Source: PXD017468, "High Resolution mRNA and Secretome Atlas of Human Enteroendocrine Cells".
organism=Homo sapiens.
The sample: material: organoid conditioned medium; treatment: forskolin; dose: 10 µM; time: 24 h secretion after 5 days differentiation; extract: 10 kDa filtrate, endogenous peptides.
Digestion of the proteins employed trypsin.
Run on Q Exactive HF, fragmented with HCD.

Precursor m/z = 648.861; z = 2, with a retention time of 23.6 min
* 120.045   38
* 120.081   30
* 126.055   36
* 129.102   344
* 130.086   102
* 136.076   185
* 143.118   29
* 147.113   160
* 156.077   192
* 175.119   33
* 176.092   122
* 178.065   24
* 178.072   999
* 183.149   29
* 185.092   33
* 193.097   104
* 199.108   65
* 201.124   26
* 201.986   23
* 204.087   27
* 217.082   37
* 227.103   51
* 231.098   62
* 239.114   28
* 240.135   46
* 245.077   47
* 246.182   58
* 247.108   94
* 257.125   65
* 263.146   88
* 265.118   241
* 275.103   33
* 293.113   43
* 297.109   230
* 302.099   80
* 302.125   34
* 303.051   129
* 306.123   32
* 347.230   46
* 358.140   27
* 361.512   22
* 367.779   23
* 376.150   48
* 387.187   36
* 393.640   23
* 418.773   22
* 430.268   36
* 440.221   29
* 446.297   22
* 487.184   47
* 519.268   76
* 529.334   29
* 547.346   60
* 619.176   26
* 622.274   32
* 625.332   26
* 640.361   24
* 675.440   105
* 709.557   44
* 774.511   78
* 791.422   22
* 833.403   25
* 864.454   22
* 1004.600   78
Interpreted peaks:
  147.11 y_1
  246.18 y_2
  347.23 y_3
  446.30 y_4
  547.35 y_5
  675.44 y_6
  774.51 y_7
  1004.60 y_9
  293.11 b_2
  622.27 b_5
  129.10 y_1-H2O
  130.09 y_1-NH3
  529.33 y_5-H2O
  275.10 b_2-H2O
  376.15 b_3-H2O
  833.40 b_7-H2O
  265.12 a_2
  430.27 KTVT internal
  136.08 Y immonium
Suggested sequence: EYTEVKTVTVK
Confidence: 99%
PTMs: none; Molecular formula: C58H97N13O20; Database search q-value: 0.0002; Taxon: Homo sapiens; Measured neutral mass: 1295.707 Da; Peptide ends: one end was not made by the enzyme